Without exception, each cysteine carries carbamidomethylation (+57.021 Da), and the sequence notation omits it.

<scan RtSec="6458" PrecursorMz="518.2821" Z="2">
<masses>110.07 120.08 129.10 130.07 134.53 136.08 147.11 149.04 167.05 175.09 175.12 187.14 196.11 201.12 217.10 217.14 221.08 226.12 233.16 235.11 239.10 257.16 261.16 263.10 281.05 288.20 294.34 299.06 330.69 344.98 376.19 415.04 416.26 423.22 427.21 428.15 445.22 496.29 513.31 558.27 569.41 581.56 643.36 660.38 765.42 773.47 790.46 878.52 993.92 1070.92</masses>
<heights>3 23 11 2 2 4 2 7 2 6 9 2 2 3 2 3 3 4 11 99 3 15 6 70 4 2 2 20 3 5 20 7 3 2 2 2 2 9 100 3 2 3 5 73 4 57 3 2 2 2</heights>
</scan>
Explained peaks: {"175.12": "y1 +R", "288.20": "y2 +L", "416.26": "y3 +Q", "513.31": "y4 +P", "257.16": "y4^2+", "660.38": "y5 +F", "330.69": "y5^2+", "773.47": "y6 +L", "263.10": "b2 +DF", "376.19": "b3 +L", "496.29": "y4-NH3", "643.36": "y5-NH3", "235.11": "a2", "226.12": "int(PQ)", "233.16": "int(FL-CO)", "261.16": "int(FL)", "120.08": "immonium F"}
Candidate: DFLFPQLR
Confidence: very strong, 99%
Lower-ranked matches: none
Modified residues: none
Elemental formula: C50H74N12O12
Intensity explained: 80%
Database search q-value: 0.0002

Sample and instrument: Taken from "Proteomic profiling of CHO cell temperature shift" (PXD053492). Organism of origin: Cricetulus griseus. Sample details: strain: CHO-K1 (monoclonal antibody producing); material: cells; medium: SFM-II; treatment: temperature shift to 31 °C. Peptides were produced with trypsin as the protease. Instrument: Orbitrap Eclipse, HCD.